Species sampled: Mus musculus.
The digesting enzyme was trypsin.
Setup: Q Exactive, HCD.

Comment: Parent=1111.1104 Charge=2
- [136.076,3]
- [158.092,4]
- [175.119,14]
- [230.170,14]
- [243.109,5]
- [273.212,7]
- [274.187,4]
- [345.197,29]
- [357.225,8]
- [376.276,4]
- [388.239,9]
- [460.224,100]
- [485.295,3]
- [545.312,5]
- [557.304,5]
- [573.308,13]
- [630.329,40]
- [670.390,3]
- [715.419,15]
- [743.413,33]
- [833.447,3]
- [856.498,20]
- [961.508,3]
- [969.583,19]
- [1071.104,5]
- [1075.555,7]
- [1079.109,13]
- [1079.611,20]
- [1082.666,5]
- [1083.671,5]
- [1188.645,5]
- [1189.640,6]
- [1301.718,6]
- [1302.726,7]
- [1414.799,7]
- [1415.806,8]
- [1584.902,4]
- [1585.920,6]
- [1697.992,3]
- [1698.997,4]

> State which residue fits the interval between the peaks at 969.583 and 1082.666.
That is a gap of 113.083, so it matches leucine or isoleucine (L/I) (residue mass 113.084).

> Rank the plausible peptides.
- [TMT6plex]-DDIGIILINQYIAEM[Oxidation]VR, near certain

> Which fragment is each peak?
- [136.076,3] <Imm-Y>
- [158.092,4] <y1-NH3>
- [175.119,14] <y1>
- [230.170,14] <intact tag>
- [243.109,5] <internal NQ>
- [273.212,7] <n/a>
- [274.187,4] <y2>
- [345.197,29] <b1>
- [357.225,8] <y3-CH4SO>
- [376.276,4] <n/a>
- [388.239,9] <n/a>
- [460.224,100] <b2>
- [485.295,3] <n/a>
- [545.312,5] <a3>
- [557.304,5] <y5-CH4SO>
- [573.308,13] <b3>
- [630.329,40] <b4>
- [670.390,3] <y6-CH4SO>
- [715.419,15] <a5>
- [743.413,33] <b5>
- [833.447,3] <y7-CH4SO>
- [856.498,20] <b6>
- [961.508,3] <y8-CH4SO>
- [969.583,19] <b7>
- [1071.104,5] <n/a>
- [1075.555,7] <y9-CH4SO>
- [1079.109,13] <precursor-CH4SO++>
- [1079.611,20] <precursor-CH4SO++ iso1>
- [1082.666,5] <b8>
- [1083.671,5] <b8 iso1>
- [1188.645,5] <y10-CH4SO>
- [1189.640,6] <y10-CH4SO iso1>
- [1301.718,6] <y11-CH4SO>
- [1302.726,7] <y11-CH4SO iso1>
- [1414.799,7] <y12-CH4SO>
- [1415.806,8] <y12-CH4SO iso1>
- [1584.902,4] <y14-CH4SO>
- [1585.920,6] <n/a>
- [1697.992,3] <y15-CH4SO>
- [1698.997,4] <y15-CH4SO iso1>

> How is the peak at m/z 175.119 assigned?
The peak at m/z 175.119 comes from y1, that is, the last residue (R), charge 1+.

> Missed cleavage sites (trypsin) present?
No, none.

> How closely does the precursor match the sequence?
The theoretical value, m/z 1111.1086, yields a relative error of +1.6 ppm.

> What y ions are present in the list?
y1 and y2.